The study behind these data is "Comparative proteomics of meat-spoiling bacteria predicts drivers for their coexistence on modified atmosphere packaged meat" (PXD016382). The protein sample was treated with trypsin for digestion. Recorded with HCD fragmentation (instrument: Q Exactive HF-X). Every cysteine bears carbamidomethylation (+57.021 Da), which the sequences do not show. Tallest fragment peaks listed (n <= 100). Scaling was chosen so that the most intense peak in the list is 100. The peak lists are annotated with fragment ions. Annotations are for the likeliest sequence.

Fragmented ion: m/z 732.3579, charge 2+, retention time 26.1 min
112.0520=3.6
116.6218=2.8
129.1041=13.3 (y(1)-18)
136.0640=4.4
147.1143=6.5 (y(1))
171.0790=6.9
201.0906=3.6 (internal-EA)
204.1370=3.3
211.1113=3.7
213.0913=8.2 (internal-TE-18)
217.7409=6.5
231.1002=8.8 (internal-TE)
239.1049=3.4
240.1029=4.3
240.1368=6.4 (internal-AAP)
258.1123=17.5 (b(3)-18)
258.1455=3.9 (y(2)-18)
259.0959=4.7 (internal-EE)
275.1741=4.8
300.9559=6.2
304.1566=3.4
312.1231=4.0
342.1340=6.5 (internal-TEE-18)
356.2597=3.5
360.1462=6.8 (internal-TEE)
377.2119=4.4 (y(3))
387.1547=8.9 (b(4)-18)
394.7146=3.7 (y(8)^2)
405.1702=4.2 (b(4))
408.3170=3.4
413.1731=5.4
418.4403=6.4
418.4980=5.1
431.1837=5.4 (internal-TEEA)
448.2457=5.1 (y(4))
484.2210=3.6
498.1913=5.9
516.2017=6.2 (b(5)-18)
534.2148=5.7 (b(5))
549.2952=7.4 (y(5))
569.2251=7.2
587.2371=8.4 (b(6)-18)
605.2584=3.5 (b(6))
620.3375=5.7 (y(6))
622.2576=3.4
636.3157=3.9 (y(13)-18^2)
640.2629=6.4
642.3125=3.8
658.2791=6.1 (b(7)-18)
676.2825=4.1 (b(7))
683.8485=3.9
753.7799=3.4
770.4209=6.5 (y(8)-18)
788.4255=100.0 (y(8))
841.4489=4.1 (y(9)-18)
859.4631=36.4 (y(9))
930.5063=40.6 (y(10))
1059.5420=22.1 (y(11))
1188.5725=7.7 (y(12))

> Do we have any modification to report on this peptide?
No, none to report.

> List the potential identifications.
SSTEEAAPAATATEK 0.99

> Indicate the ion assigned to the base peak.
Ion: y(8). m/z: 788.4255. Corresponds to the last 8 residues (PAATATEK), charge 1+.

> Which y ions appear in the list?
y1, y3, y4, y5, y6, y8, y9, y10, y11 and y12.